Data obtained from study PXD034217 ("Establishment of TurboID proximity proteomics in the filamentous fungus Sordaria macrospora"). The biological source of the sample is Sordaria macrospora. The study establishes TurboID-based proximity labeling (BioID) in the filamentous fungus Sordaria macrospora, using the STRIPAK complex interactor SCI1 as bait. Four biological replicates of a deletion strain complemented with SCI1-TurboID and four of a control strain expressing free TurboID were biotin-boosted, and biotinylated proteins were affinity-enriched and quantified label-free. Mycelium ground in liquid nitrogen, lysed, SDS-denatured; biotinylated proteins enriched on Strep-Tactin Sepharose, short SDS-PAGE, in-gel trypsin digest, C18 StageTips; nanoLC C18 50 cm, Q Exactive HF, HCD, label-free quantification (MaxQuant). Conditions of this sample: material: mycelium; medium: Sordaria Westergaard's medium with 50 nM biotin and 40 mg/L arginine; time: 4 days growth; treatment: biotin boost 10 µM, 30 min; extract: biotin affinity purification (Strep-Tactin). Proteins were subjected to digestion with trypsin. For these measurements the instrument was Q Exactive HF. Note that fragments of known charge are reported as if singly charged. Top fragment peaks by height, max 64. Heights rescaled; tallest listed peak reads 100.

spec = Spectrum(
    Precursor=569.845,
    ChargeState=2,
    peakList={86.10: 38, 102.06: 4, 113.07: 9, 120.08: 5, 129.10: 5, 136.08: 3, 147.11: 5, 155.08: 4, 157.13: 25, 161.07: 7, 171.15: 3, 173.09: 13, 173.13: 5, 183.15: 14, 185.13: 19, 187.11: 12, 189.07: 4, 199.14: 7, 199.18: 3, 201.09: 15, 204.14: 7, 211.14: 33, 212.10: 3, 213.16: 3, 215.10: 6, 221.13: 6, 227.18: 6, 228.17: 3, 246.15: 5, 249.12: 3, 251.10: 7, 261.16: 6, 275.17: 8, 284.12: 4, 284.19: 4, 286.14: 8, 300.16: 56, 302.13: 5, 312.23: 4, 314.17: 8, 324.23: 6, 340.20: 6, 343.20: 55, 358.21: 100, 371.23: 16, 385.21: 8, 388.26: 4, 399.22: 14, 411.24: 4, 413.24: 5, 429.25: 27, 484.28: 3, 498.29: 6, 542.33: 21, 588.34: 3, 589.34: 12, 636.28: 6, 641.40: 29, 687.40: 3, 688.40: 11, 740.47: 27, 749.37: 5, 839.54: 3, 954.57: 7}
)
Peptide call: LADVVVIAPGGK (99%)
Modified residues: none
Molecular formula: C52H91N13O15
Monoisotopic mass: 1137.6758 Da
Intensity explained: 64%
Protein's organism: Sordaria macrospora
Order not fixed by the main ion series: L1-A2
Peak assignments: 86.10 -> imm(L/I), 129.10 -> y1-H2O, 147.11 -> y1, 155.08 -> int. PG, 157.13 -> a2, 171.15 -> int. VV-CO, 185.13 -> b2, 187.11 -> y2-NH3, 199.14 -> int. VV, 204.14 -> y2, 212.10 -> int. PGG, 213.16 -> int. VI, 215.10 -> int. DV, 261.16 -> y3, 286.14 -> int. ADV, 300.16 -> b3, 312.23 -> int. VVI, 314.17 -> int. DVV, 340.20 -> y4-H2O, 358.21 -> y4, 371.23 -> a4, 385.21 -> int. ADVV, 399.22 -> b4, 413.24 -> int. DVVV, 429.25 -> y5, 498.29 -> b5, 542.33 -> y6, 641.40 -> y7, 740.47 -> y8, 839.54 -> y9, 954.57 -> y10